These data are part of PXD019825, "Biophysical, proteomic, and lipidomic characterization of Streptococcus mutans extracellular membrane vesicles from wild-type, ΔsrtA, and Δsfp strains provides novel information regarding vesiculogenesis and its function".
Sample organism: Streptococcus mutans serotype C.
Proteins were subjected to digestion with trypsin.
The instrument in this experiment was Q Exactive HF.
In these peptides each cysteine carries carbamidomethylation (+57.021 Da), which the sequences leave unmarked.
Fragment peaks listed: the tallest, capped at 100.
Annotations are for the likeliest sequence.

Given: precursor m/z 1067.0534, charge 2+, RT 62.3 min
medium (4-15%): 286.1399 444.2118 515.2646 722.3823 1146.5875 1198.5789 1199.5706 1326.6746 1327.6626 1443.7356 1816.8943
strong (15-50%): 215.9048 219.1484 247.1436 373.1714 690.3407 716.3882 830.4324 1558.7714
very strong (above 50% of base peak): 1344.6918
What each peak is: 716.3882 -> y_7, 830.4324 -> y_8, 1146.5875 -> y_11, 1344.6918 -> y_13, 1443.7356 -> y_14, 722.3823 -> y_14++, 1558.7714 -> y_15, 247.1436 -> b_2, 690.3407 -> b_7, 1326.6746 -> y_13-H2O, 1327.6626 -> y_13-NH3, 219.1484 -> a_2, 286.1399 -> int(GID), 373.1714 -> int(SGID), 515.2646 -> int(PTGMK)
Best match: FVASGIDVPTGMKNPTSGNLK
Reliability: 90%
Modified residues: none; Formula: C93H153N25O30S; Theoretical neutral mass: 2132.0936 Da; Explained intensity: 80%; Bond coverage: 7 of 20; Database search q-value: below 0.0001; Source protein: Phospho-2-dehydro-3-deoxyheptonate aldolase (IGS65_009270, A0AAX1K274); Protein's organism: Streptococcus mutans; Observed mass: 2132.092 Da; Stretches of unproven order: F1-V2, A3-I6, P9-T10, G11-K13, P15-K21